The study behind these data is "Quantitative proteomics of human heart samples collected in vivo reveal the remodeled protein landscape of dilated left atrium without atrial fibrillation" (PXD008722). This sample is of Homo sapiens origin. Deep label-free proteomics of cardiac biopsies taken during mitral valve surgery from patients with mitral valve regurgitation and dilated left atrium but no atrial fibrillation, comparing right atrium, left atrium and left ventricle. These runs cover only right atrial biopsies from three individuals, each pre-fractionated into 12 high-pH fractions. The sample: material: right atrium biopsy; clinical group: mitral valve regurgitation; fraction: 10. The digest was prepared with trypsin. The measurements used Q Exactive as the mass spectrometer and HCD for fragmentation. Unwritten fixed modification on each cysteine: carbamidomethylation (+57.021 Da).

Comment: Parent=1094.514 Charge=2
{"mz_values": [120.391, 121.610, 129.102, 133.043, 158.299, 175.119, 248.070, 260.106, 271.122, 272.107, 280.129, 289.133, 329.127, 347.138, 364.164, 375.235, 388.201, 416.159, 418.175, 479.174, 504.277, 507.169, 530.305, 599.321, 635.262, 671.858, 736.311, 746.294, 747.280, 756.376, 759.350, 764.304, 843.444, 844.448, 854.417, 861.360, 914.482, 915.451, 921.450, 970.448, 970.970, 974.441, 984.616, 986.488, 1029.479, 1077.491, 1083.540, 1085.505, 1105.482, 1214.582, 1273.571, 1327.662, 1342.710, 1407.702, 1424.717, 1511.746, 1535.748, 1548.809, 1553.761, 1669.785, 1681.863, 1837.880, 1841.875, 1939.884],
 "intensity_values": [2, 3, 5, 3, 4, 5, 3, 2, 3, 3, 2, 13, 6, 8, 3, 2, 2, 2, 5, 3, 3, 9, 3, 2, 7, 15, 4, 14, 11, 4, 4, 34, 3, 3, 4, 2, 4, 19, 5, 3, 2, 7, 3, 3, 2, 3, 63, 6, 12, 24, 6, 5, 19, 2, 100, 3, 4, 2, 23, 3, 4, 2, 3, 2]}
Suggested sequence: CSVCKEPIMPAPGQEETVR (very strong, 99%)
Calculated monoisotopic mass: 2187.0122 Da
Share of listed intensity explained: 79%
Backbone bonds with an ion: 13 of 18
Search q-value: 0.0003
Species: Homo sapiens
Observed mass: 2187.013 Da
What each peak is: 133.043 is a1 | 175.119 is y1 | 248.070 is b2 | 260.106 is internal VC | 289.133 is internal CK | 329.127 is b3-H2O | 347.138 is b3 | 375.235 is y3 | 388.201 is internal VCK | 418.175 is internal CKE | 479.174 is a4 | 504.277 is y4 | 507.169 is b4 | 635.262 is b5 | 736.311 is a6 | 746.294 is b6-H2O | 747.280 is b6-NH3 | 764.304 is b6 | 861.360 is b7 | 915.451 is y8 | 921.450 is y16++ | 974.441 is b8 | 986.488 is y9 | 1077.491 is a9 | 1083.540 is y10 | 1085.505 is p-H2O++ | 1105.482 is b9 | 1214.582 is y11 | 1273.571 is b11 | 1327.662 is y12 | 1407.702 is y13-NH3 | 1424.717 is y13 | 1535.748 is y14-H2O | 1553.761 is y14 | 1681.863 is y15 | 1841.875 is y16